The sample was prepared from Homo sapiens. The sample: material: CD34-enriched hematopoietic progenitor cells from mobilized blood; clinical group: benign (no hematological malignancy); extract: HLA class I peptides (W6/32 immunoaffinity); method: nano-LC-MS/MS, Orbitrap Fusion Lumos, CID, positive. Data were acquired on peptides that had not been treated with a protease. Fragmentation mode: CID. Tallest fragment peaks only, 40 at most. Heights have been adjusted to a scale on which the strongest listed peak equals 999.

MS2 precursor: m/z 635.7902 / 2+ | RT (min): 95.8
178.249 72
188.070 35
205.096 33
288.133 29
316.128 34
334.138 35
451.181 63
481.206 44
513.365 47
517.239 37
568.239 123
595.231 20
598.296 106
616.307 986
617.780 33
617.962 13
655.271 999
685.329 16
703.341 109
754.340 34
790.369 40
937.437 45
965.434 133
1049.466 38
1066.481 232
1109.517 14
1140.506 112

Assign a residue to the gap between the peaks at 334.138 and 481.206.
Delta = 147.068; match: phenylalanine (F) (residue mass 147.068).

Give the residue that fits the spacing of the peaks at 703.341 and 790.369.
Here the gap is 87.028, a match for serine (S) with its residue mass of 87.032.

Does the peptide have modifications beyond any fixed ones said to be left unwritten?
No reportable modification.

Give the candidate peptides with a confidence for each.
- ASFPNVSSFEW (0.99)

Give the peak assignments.
205.10 y1; 288.13 b3-18; 316.13 y2-18; 334.14 y2; 451.18 SSFE internal; 481.21 y3; 517.24 b5; 568.24 y4; 598.30 b6-18; 616.31 b6; 655.27 y5; 685.33 b7-18; 703.34 b7; 754.34 y6; 790.37 b8; 937.44 b9; 965.43 y8; 1066.48 b10

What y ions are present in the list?
y1, y2, y3, y4, y5, y6 and y8.

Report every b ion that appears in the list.
b5, b6, b7, b8, b9 and b10.

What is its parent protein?
Prolyl endopeptidase-like (PREPL, Q4J6C6), residues 197 to 207.